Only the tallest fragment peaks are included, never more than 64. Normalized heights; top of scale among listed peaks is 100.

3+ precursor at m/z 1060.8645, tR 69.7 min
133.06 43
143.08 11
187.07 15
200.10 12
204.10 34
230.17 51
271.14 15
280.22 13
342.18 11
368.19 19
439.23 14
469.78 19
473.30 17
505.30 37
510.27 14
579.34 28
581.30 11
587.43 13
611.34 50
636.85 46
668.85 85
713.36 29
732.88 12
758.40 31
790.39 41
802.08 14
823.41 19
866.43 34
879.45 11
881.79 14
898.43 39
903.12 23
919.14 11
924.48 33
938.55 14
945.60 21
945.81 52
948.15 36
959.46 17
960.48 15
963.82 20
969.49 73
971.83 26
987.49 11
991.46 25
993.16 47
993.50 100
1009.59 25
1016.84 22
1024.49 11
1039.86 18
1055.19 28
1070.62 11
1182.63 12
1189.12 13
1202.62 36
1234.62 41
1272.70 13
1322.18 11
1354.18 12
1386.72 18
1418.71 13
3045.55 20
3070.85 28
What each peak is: y1+ = 133.06, y2+ = 204.10, y8+ = 713.36, y9+ = 1070.62, b1+ = 587.43, b4+ = 938.55, b4++ = 469.78, b5+ = 1009.59, b5++ = 505.30, b7++ = 611.34, b8++ = 668.85, b9++ = 732.88, b10++ = 790.39, b12++ = 898.43, b14++ = 991.46, b16++ = 1234.62, b19++ = 1354.18, y2-NH3+ = 187.07, y10-NH3+ = 1182.63, b5-CH4SO+ = 945.60, b8-CH4SO+ = 1272.70, prec-NH3+++ = 1055.19, internal AAQ = 271.14, internal AAQA = 342.18, internal PAAQ = 368.19, internal PAAQA = 439.23, internal PAAQAA = 510.27, intact tag = 230.17
Possible sequences: {"(tmt)-K(tmt)M(ox)GFAPDDQDTDADEK(tmt)PAAQAAAN": "99%"}
Mods: a TMT 6/10/11-plex tag on the N-terminus, a TMT 6/10/11-plex tag on K1, oxidation on M2 and a TMT 6/10/11-plex tag on K16
Elemental formula: C126[13C]12H217N32[15N]3O48S
Calculated mass: 3179.5650 Da
Mass error: +2.1 ppm
Bond coverage: 14 of 23
Taxon: Lacticaseibacillus rhamnosus
Measured neutral mass: 3179.572 Da
Stretches of unproven order: M2-F4, P6-D7, T11-D12, A13-D14, P17-A19, Q20-A22

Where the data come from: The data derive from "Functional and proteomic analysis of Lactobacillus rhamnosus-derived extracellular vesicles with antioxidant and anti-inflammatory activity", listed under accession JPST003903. The sample analysed here came from Lacticaseibacillus rhamnosus. Conditions of this sample: strain: BS-Pro-8 (KCTC 15876BP); material: bacterial vesicles (extracellular vesicles and cell-derived vesicles, pooled); method: TMT 6-plex, nano-LC C18, Orbitrap Exploris 480; tmt channels: extracellular vesicles and cell-derived vesicles. Enzyme: trypsin. The technique used to fragment the peptides was HCD.